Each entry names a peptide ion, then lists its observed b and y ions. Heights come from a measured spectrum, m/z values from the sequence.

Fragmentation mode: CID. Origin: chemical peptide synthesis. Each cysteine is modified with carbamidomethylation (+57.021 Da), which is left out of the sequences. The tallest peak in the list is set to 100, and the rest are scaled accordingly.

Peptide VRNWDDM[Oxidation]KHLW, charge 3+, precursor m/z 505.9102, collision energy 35
m=205.097 i=25 <y1>
m=256.177 i=3 <b2>
m=292.171 i=1 <y4++>
m=318.181 i=15 <y2>
m=336.167 i=3 <b5++>
m=365.689 i=28 <y5++>
m=370.220 i=3 <b3>
m=393.680 i=1 <b6++>
m=423.202 i=21 <y6++>
m=455.240 i=3 <y3>
m=480.716 i=3 <y7++>
m=556.299 i=4 <b4>
m=573.755 i=3 <y8++>
m=583.335 i=5 <y4>
m=599.775 i=9 <b9++>
m=630.777 i=1 <y9++>
m=656.317 i=100 <b10++>
m=671.326 i=25 <b5>
m=730.370 i=1 <y5>
m=786.353 i=27 <b6>
m=845.397 i=1 <y6>
m=1061.483 i=3 <b8>

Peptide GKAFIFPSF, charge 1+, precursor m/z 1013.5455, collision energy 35
m=350.171 i=8 <y3>
m=404.229 i=5 <b4>
m=497.239 i=18 <y4>
m=517.313 i=17 <b5>
m=664.382 i=100 <b6>
m=757.392 i=2 <y6>
m=761.434 i=6 <b7>
m=828.429 i=2 <y7>
m=848.466 i=27 <b8>

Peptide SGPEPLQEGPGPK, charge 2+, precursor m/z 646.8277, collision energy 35
m=242.114 i=3 <b3>
m=244.166 i=1 <y2>
m=371.156 i=23 <b4>
m=398.240 i=4 <y4>
m=455.261 i=13 <y5>
m=461.753 i=17 <y9++>
m=468.209 i=1 <b5>
m=574.801 i=97 <y11++>
m=581.293 i=4 <b6>
m=584.304 i=12 <y6>
m=603.312 i=9 <y12++>
m=709.352 i=4 <b7>
m=712.362 i=11 <y7>
m=825.446 i=5 <y8>
m=838.394 i=6 <b8>
m=895.416 i=2 <b9>
m=922.499 i=100 <y9>
m=1049.490 i=1 <b11>
m=1051.542 i=5 <y10>

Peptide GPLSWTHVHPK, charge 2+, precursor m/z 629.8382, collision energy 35
m=244.166 i=41 <y2>
m=268.166 i=5 <b3>
m=309.180 i=1 <y5++>
m=355.198 i=6 <b4>
m=359.703 i=1 <y6++>
m=381.224 i=23 <y3>
m=390.195 i=2 <b7++>
m=452.743 i=2 <y7++>
m=480.293 i=15 <y4>
m=496.259 i=36 <y8++>
m=508.259 i=6 <b9++>
m=541.277 i=6 <b5>
m=552.801 i=12 <y9++>
m=556.785 i=9 <b10++>
m=601.327 i=10 <y10++>
m=617.352 i=30 <y5>
m=642.325 i=2 <b6>
m=718.399 i=52 <y6>
m=779.383 i=13 <b7>
m=878.452 i=40 <b8>
m=904.479 i=33 <y7>
m=991.511 i=40 <y8>
m=1015.511 i=100 <b9>
m=1104.595 i=9 <y9>
m=1112.564 i=1 <b10>

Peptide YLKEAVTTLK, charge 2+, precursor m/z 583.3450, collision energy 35
m=260.197 i=3 <y2>
m=277.155 i=8 <b2>
m=361.245 i=3 <y3>
m=405.250 i=3 <b3>
m=445.271 i=100 <y8++>
m=462.292 i=12 <y4>
m=501.813 i=19 <y9++>
m=534.292 i=19 <b4>
m=561.361 i=14 <y5>
m=605.329 i=3 <b5>
m=632.398 i=34 <y6>
m=704.398 i=7 <b6>
m=761.440 i=75 <y7>
m=805.445 i=3 <b7>
m=889.535 i=58 <y8>
m=906.493 i=4 <b8>
m=1002.619 i=2 <y9>
m=1019.577 i=10 <b9>

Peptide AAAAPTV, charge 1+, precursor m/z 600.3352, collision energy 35
m=219.134 i=4 <y2>
m=285.156 i=4 <b4>
m=316.187 i=100 <y3>
m=382.208 i=4 <b5>
m=387.224 i=9 <y4>
m=458.261 i=5 <y5>
m=483.256 i=10 <b6>

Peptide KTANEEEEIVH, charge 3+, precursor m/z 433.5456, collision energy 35
m=156.077 i=39 <y1>
m=184.618 i=2 <y3++>
m=208.119 i=1 <b4++>
m=230.150 i=7 <b2>
m=249.140 i=9 <y4++>
m=255.145 i=35 <y2>
m=272.640 i=8 <b5++>
m=301.187 i=17 <b3>
m=313.661 i=20 <y5++>
m=337.161 i=50 <b6++>
m=368.229 i=54 <y3>
m=378.182 i=21 <y6++>
m=401.682 i=52 <b7++>
m=415.230 i=51 <b4>
m=442.703 i=7 <y7++>
m=466.204 i=35 <b8++>
m=497.272 i=100 <y4>
m=499.725 i=11 <y8++>
m=522.746 i=13 <b9++>
m=535.243 i=16 <y9++>
m=544.273 i=46 <b5>
m=572.280 i=43 <b10++>
m=585.767 i=33 <y10++>
m=626.314 i=95 <y5>
m=673.315 i=32 <b6>
m=755.357 i=7 <y6>
m=802.358 i=9 <b7>
m=931.400 i=3 <b8>

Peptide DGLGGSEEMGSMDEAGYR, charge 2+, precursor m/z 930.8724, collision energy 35
m=286.140 i=1 <b3>
m=338.182 i=3 <y2>
m=343.161 i=2 <b4>
m=395.204 i=17 <y3>
m=400.183 i=1 <b5>
m=466.241 i=18 <y4>
m=487.215 i=4 <b6>
m=558.726 i=2 <y10++>
m=595.283 i=25 <y5>
m=616.257 i=6 <b7>
m=710.310 i=31 <y6>
m=731.285 i=1 <y13++>
m=745.300 i=17 <b8>
m=759.795 i=5 <y14++>
m=788.306 i=31 <y15++>
m=841.351 i=28 <y7>
m=844.848 i=10 <y16++>
m=873.359 i=10 <y17++>
m=876.340 i=33 <b9>
m=985.404 i=100 <y9>
m=1020.394 i=7 <b11>
m=1116.445 i=56 <y10>
m=1151.434 i=8 <b12>
m=1245.487 i=33 <y11>
m=1266.461 i=9 <b13>
m=1374.530 i=15 <y12>
m=1395.504 i=8 <b14>
m=1461.562 i=10 <y13>
m=1466.541 i=9 <b15>
m=1518.583 i=6 <y14>
m=1523.562 i=2 <b16>
m=1575.605 i=7 <y15>
m=1686.626 i=6 <b17>

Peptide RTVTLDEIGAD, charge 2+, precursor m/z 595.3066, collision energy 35
m=205.082 i=5 <y2>
m=262.103 i=15 <y3>
m=286.182 i=1 <b5++>
m=357.224 i=6 <b3>
m=375.187 i=13 <y4>
m=408.217 i=1 <b7++>
m=458.272 i=3 <b4>
m=464.759 i=10 <b8++>
m=493.269 i=82 <b9++>
m=504.230 i=5 <y5>
m=528.788 i=100 <b10++>
m=571.356 i=15 <b5>
m=619.257 i=9 <y6>
m=686.383 i=10 <b6>
m=732.341 i=3 <y7>
m=815.426 i=26 <b7>
m=833.389 i=6 <y8>
m=928.510 i=71 <b8>
m=985.531 i=29 <b9>
m=1056.568 i=3 <b10>

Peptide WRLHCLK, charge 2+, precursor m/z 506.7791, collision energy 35
m=147.113 i=5 <y1>
m=260.197 i=14 <y2>
m=297.169 i=5 <b4++>
m=335.689 i=1 <y5++>
m=343.188 i=19 <b2>
m=377.184 i=81 <b5++>
m=413.739 i=5 <y6++>
m=420.228 i=100 <y3>
m=433.726 i=79 <b6++>
m=456.272 i=12 <b3>
m=557.286 i=11 <y4>
m=593.331 i=65 <b4>
m=670.370 i=29 <y5>
m=753.361 i=33 <b5>
m=826.472 i=2 <y6>
m=866.445 i=96 <b6>

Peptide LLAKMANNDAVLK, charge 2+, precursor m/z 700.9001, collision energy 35
m=227.175 i=7 <b2>
m=260.197 i=12 <y2>
m=298.213 i=6 <b3>
m=359.265 i=4 <y3>
m=426.307 i=11 <b4>
m=430.302 i=21 <y4>
m=486.253 i=3 <b9++>
m=521.771 i=5 <b10++>
m=545.329 i=4 <y5>
m=552.298 i=31 <y10++>
m=557.348 i=24 <b5>
m=571.305 i=3 <b11++>
m=587.816 i=56 <y11++>
m=627.847 i=3 <b12++>
m=628.385 i=16 <b6>
m=644.358 i=14 <y12++>
m=659.372 i=7 <y6>
m=742.428 i=4 <b7>
m=773.415 i=26 <y7>
m=844.452 i=74 <y8>
m=856.471 i=2 <b8>
m=971.498 i=21 <b9>
m=975.493 i=100 <y9>
m=1042.535 i=10 <b10>
m=1103.588 i=10 <y10>
m=1141.603 i=28 <b11>
m=1174.625 i=12 <y11>
m=1254.688 i=17 <b12>

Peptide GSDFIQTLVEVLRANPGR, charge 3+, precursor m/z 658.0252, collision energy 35
m=260.088 i=4 <b3>
m=329.193 i=2 <y3>
m=335.691 i=4 <y6++>
m=392.233 i=3 <y7++>
m=407.156 i=8 <b4>
m=441.767 i=6 <y8++>
m=443.236 i=1 <y4>
m=506.288 i=10 <y9++>
m=514.273 i=5 <y5>
m=520.240 i=17 <b5>
m=555.823 i=24 <y10++>
m=612.365 i=18 <y11++>
m=648.299 i=31 <b6>
m=662.888 i=6 <y12++>
m=670.374 i=6 <y6>
m=726.918 i=100 <y13++>
m=729.901 i=3 <b13++>
m=749.346 i=6 <b7>
m=765.420 i=1 <b14++>
m=783.458 i=57 <y7>
m=822.441 i=5 <b15++>
m=856.994 i=20 <y15++>
m=862.430 i=4 <b8>
m=870.968 i=2 <b16++>
m=899.478 i=1 <b17++>
m=914.507 i=15 <y16++>
m=958.023 i=1 <y17++>
m=961.499 i=2 <b9>
m=1302.694 i=2 <b12>

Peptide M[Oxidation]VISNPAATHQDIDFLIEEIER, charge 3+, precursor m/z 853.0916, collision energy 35
m=247.111 i=3 <b2>
m=360.195 i=10 <b3>
m=417.246 i=3 <y3>
m=447.227 i=2 <b4>
m=546.288 i=4 <y4>
m=561.270 i=2 <b5>
m=583.785 i=2 <b11++>
m=641.298 i=3 <b12++>
m=658.323 i=2 <b6>
m=675.331 i=12 <y5>
m=696.356 i=2 <y11++>
m=697.840 i=3 <b13++>
m=729.360 i=2 <b7>
m=755.354 i=5 <b14++>
m=760.386 i=3 <y12++>
m=788.415 i=17 <y6>
m=800.397 i=4 <b8>
m=828.888 i=7 <b15++>
m=879.439 i=3 <y14++>
m=885.430 i=7 <b16++>
m=901.445 i=7 <b9>
m=914.957 i=5 <y15++>
m=941.972 i=3 <b17++>
m=950.476 i=4 <y16++>
m=999.002 i=49 <y17++>
m=1006.493 i=5 <b18++>
m=1048.567 i=7 <y8>
m=1056.024 i=9 <y18++>
m=1071.015 i=2 <b19++>
m=1099.540 i=85 <y19++>
m=1127.557 i=2 <b20++>
m=1156.082 i=100 <y20++>
m=1163.594 i=8 <y9>
m=1166.562 i=2 <b11>
m=1192.078 i=1 <b21++>
m=1205.616 i=6 <y21++>
m=1276.678 i=3 <y10>
m=1391.705 i=2 <y11>
m=1519.764 i=1 <y12>

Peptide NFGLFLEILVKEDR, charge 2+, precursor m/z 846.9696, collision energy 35
m=262.119 i=12 <b2>
m=290.146 i=27 <y2>
m=319.140 i=35 <b3>
m=419.188 i=32 <y3>
m=432.224 i=8 <b4>
m=436.764 i=5 <y7++>
m=501.285 i=5 <y8++>
m=547.283 i=55 <y4>
m=557.827 i=8 <y9++>
m=579.293 i=15 <b5>
m=631.361 i=25 <y10++>
m=637.879 i=5 <b11++>
m=646.352 i=73 <y5>
m=687.903 i=30 <y11++>
m=692.377 i=8 <b6>
m=702.400 i=40 <b12++>
m=716.414 i=85 <y12++>
m=759.436 i=83 <y6>
m=789.948 i=100 <y13++>
m=821.419 i=18 <b7>
m=872.520 i=77 <y7>
m=934.503 i=15 <b8>
m=1001.563 i=98 <y8>
m=1047.587 i=12 <b9>
m=1114.647 i=83 <y9>
m=1146.656 i=10 <b10>
m=1261.715 i=98 <y10>
m=1274.751 i=5 <b11>
m=1374.799 i=10 <y11>
m=1403.793 i=25 <b12>
m=1431.821 i=22 <y12>
m=1518.820 i=22 <b13>